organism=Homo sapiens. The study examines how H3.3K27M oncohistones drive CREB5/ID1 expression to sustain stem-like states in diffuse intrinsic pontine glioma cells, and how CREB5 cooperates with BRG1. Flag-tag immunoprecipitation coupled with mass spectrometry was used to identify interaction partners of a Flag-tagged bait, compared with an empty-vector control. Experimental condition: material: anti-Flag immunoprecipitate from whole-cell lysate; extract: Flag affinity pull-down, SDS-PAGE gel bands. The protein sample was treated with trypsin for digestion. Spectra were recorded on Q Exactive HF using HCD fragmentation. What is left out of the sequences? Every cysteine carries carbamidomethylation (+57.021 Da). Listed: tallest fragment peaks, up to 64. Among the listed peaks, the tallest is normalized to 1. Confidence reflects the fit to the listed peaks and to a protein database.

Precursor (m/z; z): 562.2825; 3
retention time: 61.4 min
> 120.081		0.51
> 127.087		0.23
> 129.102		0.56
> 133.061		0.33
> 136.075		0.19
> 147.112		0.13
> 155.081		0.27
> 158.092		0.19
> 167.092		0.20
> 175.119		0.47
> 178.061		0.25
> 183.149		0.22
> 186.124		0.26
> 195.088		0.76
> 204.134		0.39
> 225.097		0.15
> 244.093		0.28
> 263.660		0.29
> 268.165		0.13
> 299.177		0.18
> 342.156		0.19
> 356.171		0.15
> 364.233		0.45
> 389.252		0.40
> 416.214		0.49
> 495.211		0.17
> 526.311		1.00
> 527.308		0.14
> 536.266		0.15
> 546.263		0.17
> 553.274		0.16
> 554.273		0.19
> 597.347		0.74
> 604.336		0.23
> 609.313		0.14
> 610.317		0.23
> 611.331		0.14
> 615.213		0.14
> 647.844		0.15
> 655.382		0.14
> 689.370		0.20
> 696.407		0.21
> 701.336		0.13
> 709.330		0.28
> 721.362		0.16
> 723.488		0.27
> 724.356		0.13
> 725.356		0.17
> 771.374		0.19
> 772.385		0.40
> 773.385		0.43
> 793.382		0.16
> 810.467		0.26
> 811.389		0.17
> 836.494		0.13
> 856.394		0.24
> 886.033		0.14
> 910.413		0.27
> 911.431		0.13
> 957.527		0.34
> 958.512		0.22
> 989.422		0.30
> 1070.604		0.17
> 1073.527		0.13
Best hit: DQM(+15.99)SHLFNVAHTLR - 99%
Formula: C72H113N23O22S
Theoretical neutral mass: 1683.8151 Da
Precursor error: +6.3 ppm
Bond coverage: 11 of 13
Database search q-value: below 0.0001
Organism: Homo sapiens
Precursor neutral mass: 1683.826 Da
Peak labels:
y1 175.119
y3 389.252
y4 526.311
y4^2 263.660
y5 597.347
y5^2 299.177
y6 696.407
y7 810.467
y8 957.527
y9 1070.604
y10^2 604.336
y11^2 647.844
y12^2 721.362
b2 244.093
b5 615.213
b8 989.422
b8^2 495.211
y1-17 158.092
y3-18^2 186.124
y12-64^2 689.370
imm(F) 120.081